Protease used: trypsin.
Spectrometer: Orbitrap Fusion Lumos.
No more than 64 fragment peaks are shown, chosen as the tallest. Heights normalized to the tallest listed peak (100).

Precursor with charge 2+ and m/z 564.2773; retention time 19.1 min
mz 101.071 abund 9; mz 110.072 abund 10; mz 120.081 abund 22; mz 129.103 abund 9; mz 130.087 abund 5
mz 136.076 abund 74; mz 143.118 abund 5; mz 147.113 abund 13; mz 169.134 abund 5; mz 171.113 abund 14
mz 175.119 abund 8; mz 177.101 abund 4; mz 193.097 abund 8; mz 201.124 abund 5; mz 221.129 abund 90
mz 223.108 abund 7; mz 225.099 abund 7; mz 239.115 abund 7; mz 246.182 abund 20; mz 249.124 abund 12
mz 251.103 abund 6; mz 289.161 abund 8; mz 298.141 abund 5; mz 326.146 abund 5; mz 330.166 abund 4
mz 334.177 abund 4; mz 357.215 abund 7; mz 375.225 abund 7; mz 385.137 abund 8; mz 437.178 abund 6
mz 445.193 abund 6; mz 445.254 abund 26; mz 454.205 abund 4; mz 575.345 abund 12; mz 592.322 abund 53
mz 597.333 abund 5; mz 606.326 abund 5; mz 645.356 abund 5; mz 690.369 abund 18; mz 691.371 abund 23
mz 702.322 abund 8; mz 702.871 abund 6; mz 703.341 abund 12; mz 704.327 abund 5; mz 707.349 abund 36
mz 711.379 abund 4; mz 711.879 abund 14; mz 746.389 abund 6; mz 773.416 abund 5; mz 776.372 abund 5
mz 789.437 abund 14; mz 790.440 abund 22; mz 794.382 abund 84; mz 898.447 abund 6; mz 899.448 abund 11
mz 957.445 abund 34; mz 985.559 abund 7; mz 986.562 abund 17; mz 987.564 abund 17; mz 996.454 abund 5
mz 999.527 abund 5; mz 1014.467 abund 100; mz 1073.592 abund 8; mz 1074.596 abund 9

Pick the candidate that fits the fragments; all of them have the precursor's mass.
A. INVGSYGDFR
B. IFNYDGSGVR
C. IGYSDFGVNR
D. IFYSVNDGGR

Answer C: IGYSDFGVNR.

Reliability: high, 99%
Peak assignments: y9 = 1014.467 | y7 = 794.382 | immonium Y = 136.076 | y5 = 592.322 | y6 = 707.349 | y8 = 957.445 | y4 = 445.254 | immonium F = 120.081 | b2 = 171.113 | y2 = 289.161 | y1 = 175.119 | int. YS-CO = 223.108 | int. YS = 251.103 | y9-H2O = 996.454 | a2 = 143.118 | y7-H2O = 776.372 | b3 = 334.177
Probably co-isolated: TFQTHSPVVDSIEVK/3 at m/z 562.96, with y1 = 147.113 | y2 = 246.182 | b2 = 249.124 | y3 = 375.225 | y5 = 575.345 | y6 = 690.369 | b6 = 702.322 | y7 = 789.437 | b8 = 898.447 | y9 = 985.559